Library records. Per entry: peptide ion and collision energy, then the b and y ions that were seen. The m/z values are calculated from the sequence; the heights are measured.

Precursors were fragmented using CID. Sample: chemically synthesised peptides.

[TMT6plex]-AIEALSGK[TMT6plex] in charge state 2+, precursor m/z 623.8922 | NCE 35
301.207;55 = b1
376.276;33 = y1
414.291;49 = b2
417.250;1 = y6(2+)
433.297;54 = y2
473.792;8 = y7(2+)
520.329;88 = y3
543.334;97 = b3
614.371;92 = b4
633.413;48 = y4
704.450;100 = y5
727.455;57 = b5
814.487;27 = b6
833.493;72 = y6
871.509;13 = b7
946.577;51 = y7

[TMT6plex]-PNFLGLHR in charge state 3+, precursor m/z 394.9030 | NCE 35
156.593;2 = y2(2+)
175.119;3 = y1
213.135;2 = y3(2+)
241.645;9 = y4(2+)
298.187;10 = y5(2+)
312.178;11 = y2
371.722;2 = y6(2+)
425.262;7 = y3
441.266;22 = b2
482.283;100 = y4
504.795;5 = b7(2+)
588.334;69 = b3
595.367;7 = y5
701.418;4 = b4
758.440;5 = b5
871.524;1 = b6

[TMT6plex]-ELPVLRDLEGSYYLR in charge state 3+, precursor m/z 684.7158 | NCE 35
288.203;1 = y2
359.213;19 = b1
444.217;5 = y7(2+)
451.266;5 = y3
469.305;15 = b6(2+)
472.297;29 = b2
526.819;57 = b7(2+)
569.350;9 = b3
583.361;10 = b8(2+)
614.330;8 = y4
636.323;8 = y10(2+)
647.882;61 = b9(2+)
668.418;41 = b4
676.393;10 = b10(2+)
692.865;2 = y11(2+)
701.362;6 = y5
719.909;30 = b11(2+)
742.399;3 = y12(2+)
758.383;65 = y6
781.502;16 = b5
790.925;35 = y13(2+)
801.440;73 = b12(2+)
847.467;53 = y14(2+)
882.972;100 = b13(2+)
887.426;20 = y7
937.603;1 = b6
939.514;46 = b14(2+)
1000.510;22 = y8
1115.537;17 = y9
1294.757;1 = b9

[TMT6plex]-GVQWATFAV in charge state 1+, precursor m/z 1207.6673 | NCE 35
386.260;4 = b2
514.319;18 = b3
700.398;24 = b4
771.435;40 = b5
872.483;44 = b6
1019.551;62 = b7
1090.588;100 = b8

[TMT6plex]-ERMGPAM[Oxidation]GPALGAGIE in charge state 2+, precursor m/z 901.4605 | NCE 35
359.213;14 = b1
446.225;4 = y5
515.314;5 = b2
559.309;3 = y6
586.791;4 = b9(2+)
622.310;16 = b10(2+)
630.346;4 = y7
646.354;17 = b3
678.852;25 = b11(2+)
703.376;15 = b4
707.363;14 = b12(2+)
722.358;8 = y15(2+)
727.398;6 = y8
742.881;31 = b13(2+)
771.392;82 = b14(2+)
784.420;15 = y9
827.934;100 = b15(2+)
871.466;56 = b6
931.455;3 = y10
1002.492;2 = y11
1018.501;11 = b7
1075.523;8 = b8
1099.545;3 = y12
1156.567;4 = y13
1172.575;2 = b9
1243.612;9 = b10
1287.607;2 = y14
1356.697;10 = b11
1413.718;1 = b12
1443.708;9 = y15
1541.777;2 = b14

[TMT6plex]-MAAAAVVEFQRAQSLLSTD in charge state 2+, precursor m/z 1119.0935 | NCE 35
361.211;9 = b1
432.248;9 = b2
503.285;14 = b3
574.322;23 = b4
633.328;3 = y11(2+)
635.325;2 = y6
645.359;33 = b5
702.387;6 = b11(2+)
737.906;5 = b12(2+)
744.428;42 = b6
747.383;8 = y13(2+)
796.918;2 = y14(2+)
801.935;24 = b13(2+)
832.436;5 = y15(2+)
834.420;2 = y8
843.496;27 = b7
845.451;24 = b14(2+)
901.993;51 = b15(2+)
903.473;7 = y17(2+)
958.535;100 = b16(2+)
972.539;29 = b8
990.521;10 = y9
1002.051;60 = b17(2+)
1052.575;14 = b18(2+)
1119.607;3 = b9
1247.666;10 = b10
1265.648;29 = y11
1394.691;27 = y12
1403.767;8 = b11
1474.804;3 = b12
1493.759;28 = y13
1592.828;14 = y14
1602.862;8 = b13
1663.865;13 = y15
1689.894;9 = b14
1734.902;9 = y16
1802.979;2 = b15
1805.939;9 = y17
1876.976;10 = y18

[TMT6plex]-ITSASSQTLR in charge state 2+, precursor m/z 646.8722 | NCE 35
288.203;4 = y2
343.254;30 = b1
389.251;4 = y3
444.302;13 = b2
517.309;3 = y4
531.334;10 = b3
602.371;24 = b4
604.341;9 = y5
689.403;16 = b5
691.373;17 = y6
762.410;15 = y7
776.435;9 = b6
849.442;27 = y8
904.494;19 = b7
950.490;100 = y9
1005.541;23 = b8
1118.625;20 = b9

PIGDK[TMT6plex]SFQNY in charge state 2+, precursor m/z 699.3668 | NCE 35
211.144;3 = b2
268.166;2 = b3
296.124;7 = y2
370.729;5 = b5(2+)
383.193;21 = b4
414.245;2 = b6(2+)
424.183;9 = y3
487.779;5 = b7(2+)
508.274;1 = y6(2+)
551.808;31 = b8(2+)
565.788;7 = y7(2+)
571.251;6 = y4
594.298;27 = y8(2+)
608.830;100 = b9(2+)
650.840;8 = y9(2+)
658.283;6 = y5
740.450;30 = b5
827.482;15 = b6
974.551;33 = b7
1015.541;29 = y6
1102.609;18 = b8
1130.568;4 = y7
1187.589;29 = y8

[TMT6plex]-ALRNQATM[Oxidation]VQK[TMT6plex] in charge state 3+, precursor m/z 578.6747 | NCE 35
376.276;33 = y1
504.334;67 = y2
566.311;67 = b8(2+)
570.393;100 = b3

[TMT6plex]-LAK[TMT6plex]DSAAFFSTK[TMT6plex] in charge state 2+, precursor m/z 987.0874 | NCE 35
343.254;4 = b1
376.276;17 = y1
414.291;3 = b2
477.323;13 = y2
500.787;1 = y7(2+)
522.826;1 = b6(2+)
544.303;2 = y8(2+)
558.345;3 = b7(2+)
564.355;23 = y3
631.879;8 = b8(2+)
705.413;6 = b9(2+)
711.424;24 = y4
748.929;3 = b10(2+)
771.549;19 = b3
780.445;10 = y10(2+)
799.453;1 = b11(2+)
815.964;35 = y11(2+)
858.492;18 = y5
886.576;100 = b4
929.529;17 = y6
1000.567;8 = y7
1044.645;14 = b6
1087.599;91 = y8
1115.682;17 = b7
1202.625;21 = y9
1262.751;23 = b8
1409.819;21 = b9
1496.851;13 = b10
1559.883;10 = y10
1597.899;9 = b11
1630.921;14 = y11

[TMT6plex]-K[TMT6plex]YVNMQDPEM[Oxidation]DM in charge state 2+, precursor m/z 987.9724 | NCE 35
412.121;4 = y3
541.163;1 = y4
587.428;10 = b1
611.855;6 = b6(2+)
638.216;36 = y5
669.368;77 = b7(2+)
717.894;2 = b8(2+)
750.491;6 = b2
753.243;5 = y6
782.416;19 = b9(2+)
849.560;11 = b3
855.933;8 = b10(2+)
881.302;34 = y7
913.447;40 = b11(2+)
963.603;8 = b4
1012.342;1 = y8
1094.643;8 = b5
1126.385;3 = y9
1222.702;14 = b6
1337.729;100 = b7
1388.517;3 = y11
1563.824;1 = b9

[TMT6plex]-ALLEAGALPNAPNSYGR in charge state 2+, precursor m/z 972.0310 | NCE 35
414.291;3 = b2
527.375;1 = b3
580.296;3 = y11(2+)
765.389;12 = y15(2+)
878.411;5 = y8
975.464;100 = y9
1065.651;1 = b9
1088.548;31 = y10
1159.585;15 = y11
1179.693;7 = b10
1216.607;47 = y12
1250.731;16 = b11
1287.644;49 = y13
1416.687;31 = y14
1529.771;23 = y15
1642.855;15 = y16
1711.922;1 = b15
1768.943;4 = b16

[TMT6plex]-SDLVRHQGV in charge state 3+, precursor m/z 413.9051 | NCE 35
175.108;6 = y2
298.667;2 = y5(2+)
303.166;10 = y3
348.201;2 = y6(2+)
400.745;27 = b5(2+)
432.229;62 = b2
440.225;2 = y4
469.274;100 = b6(2+)
533.304;27 = b7(2+)
545.313;13 = b3
561.815;49 = b8(2+)
596.326;10 = y5
644.382;4 = b4
695.395;1 = y6
800.483;2 = b5

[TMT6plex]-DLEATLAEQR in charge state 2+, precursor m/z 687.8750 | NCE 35
303.178;75 = y2
345.197;50 = b1
432.220;4 = y3
458.281;21 = b2
459.238;4 = y8(2+)
503.257;11 = y4
587.324;64 = b3
616.341;11 = y5
658.361;30 = b4
717.389;17 = y6
759.409;46 = b5
788.426;58 = y7
872.493;42 = b6
917.469;31 = y8
943.530;58 = b7
1030.553;49 = y9
1072.572;100 = b8
1200.631;18 = b9